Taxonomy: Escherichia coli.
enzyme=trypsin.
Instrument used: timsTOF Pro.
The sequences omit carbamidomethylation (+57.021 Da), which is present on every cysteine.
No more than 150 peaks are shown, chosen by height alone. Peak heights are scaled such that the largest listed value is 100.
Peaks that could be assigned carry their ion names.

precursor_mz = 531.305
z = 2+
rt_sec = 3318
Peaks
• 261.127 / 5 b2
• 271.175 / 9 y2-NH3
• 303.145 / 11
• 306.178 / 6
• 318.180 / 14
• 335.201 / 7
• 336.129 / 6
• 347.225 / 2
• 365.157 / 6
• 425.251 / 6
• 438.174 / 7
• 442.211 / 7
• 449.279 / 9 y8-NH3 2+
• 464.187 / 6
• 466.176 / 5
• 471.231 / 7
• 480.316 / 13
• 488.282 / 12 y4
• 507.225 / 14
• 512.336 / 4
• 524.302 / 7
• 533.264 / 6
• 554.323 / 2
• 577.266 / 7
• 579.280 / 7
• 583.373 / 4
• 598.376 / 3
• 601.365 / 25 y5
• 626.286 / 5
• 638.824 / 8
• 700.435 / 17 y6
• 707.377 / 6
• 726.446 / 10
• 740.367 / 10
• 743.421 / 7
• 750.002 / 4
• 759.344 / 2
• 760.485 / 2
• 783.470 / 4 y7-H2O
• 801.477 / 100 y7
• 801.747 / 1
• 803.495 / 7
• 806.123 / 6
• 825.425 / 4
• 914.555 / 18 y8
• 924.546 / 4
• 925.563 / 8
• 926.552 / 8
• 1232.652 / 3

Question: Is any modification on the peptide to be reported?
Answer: Yes. Present: oxidation on M1.

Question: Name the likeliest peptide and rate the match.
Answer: {"M(ox)LTVIAEIR": "confident"}

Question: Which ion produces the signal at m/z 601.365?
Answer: Assignment for m/z 601.365: y5, i.e. the last 5 residues (IAEIR), charge 1+.

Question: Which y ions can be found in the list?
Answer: y4, y5, y6, y7 and y8.

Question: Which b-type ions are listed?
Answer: b2.

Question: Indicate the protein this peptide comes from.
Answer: Probable quinol monooxygenase YgiN (ygiN, P0ADU3), residues 1 to 9.